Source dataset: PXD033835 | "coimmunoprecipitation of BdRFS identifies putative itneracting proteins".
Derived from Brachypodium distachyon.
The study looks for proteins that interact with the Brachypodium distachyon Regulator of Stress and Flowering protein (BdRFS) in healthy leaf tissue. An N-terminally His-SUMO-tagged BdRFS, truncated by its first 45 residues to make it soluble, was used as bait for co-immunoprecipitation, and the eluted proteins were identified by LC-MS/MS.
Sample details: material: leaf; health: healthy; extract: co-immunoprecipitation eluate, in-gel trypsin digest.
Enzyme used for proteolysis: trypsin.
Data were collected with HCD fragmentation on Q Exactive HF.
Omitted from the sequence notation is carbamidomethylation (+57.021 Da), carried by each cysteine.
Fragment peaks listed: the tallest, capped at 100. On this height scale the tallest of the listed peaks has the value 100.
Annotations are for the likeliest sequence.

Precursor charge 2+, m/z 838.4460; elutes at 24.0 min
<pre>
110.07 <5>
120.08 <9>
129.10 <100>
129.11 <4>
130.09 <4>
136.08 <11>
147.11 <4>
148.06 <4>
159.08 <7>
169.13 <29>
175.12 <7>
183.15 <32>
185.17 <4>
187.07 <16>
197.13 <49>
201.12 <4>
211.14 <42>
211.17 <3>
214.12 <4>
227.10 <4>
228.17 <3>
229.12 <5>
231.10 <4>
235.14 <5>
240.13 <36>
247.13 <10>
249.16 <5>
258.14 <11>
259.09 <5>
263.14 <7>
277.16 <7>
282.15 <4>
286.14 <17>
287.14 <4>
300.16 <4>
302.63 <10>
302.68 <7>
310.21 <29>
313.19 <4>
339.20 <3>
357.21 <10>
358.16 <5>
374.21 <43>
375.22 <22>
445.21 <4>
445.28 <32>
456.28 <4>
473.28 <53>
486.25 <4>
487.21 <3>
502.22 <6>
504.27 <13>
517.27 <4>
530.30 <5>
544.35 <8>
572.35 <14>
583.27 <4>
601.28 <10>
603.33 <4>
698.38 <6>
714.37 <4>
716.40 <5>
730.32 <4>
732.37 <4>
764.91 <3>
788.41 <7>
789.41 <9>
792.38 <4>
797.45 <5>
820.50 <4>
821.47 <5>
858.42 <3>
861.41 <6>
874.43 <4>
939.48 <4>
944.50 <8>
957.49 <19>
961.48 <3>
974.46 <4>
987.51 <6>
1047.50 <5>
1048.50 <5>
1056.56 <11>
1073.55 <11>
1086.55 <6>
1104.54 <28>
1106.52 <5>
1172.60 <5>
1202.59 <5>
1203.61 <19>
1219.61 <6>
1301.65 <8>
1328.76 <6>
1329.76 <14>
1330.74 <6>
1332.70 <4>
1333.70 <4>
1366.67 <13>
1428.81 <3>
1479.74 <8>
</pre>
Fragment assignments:
- 148.06: y1
- 247.13: y2
- 375.22: y3
- 504.27: y4
- 603.33: y5
- 732.37: y6
- 861.41: y7
- 1047.50: y9
- 1104.54: y10
- 1203.61: y11
- 1366.67: y12
- 1479.74: y13
- 197.13: b2
- 310.21: b3
- 473.28: b4
- 572.35: b5
- 716.40: b7
- 944.50: b9
- 1073.55: b10
- 1172.60: b11
- 1301.65: b12
- 764.91: b14^2
- 229.12: y2-H2O
- 357.21: y3-H2O
- 486.25: y4-H2O
- 714.37: y6-H2O
- 698.38: b7-H2O
- 797.45: b8-H2O
- 169.13: a2
- 445.28: a4
- 544.35: a5
- 358.16: VEE internal
- 374.21: PLY internal
- 456.28: VEKV internal
- 487.21: EEVE internal
- 530.30: PLYVG internal
- 136.08: Imm-Y
- 1048.50: y9+i
Possible identities:
1. VPLYVGSVEEVEKVE (confidence 0.95)
Molecular formula: C76H122N16O26
Monoisotopic mass: 1674.8716 Da
Mass error: +3.5 ppm
Explained intensity: 47%
Source protein: Fructose-1,6-bisphosphatase, chloroplastic (LOC100840857, A0A2K2DTT5)
Location: 451-465
Precursor neutral mass: 1674.877 Da
Cleavage: one end was not made by the enzyme
Order not fixed by the main ion series: V1-P2